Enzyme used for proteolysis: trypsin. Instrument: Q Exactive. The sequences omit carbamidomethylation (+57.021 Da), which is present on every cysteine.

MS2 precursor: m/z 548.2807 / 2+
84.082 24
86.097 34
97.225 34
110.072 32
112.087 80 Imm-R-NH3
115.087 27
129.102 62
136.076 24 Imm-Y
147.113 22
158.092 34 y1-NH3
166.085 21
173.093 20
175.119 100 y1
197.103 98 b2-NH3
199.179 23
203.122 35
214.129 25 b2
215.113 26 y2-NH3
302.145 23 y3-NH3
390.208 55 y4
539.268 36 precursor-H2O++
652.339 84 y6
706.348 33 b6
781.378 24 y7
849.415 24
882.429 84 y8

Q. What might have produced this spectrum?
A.
* GRTEYVASGR (prob. 99%)

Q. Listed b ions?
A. b2 and b6.

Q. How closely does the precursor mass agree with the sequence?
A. That is an error of 0.0 ppm, since the calculated m/z is 548.2807.

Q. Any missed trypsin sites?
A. 1, after R2.

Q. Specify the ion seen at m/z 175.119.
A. The ion y1 gives the peak at m/z 175.119; it corresponds to the last residue (R), charge 1+.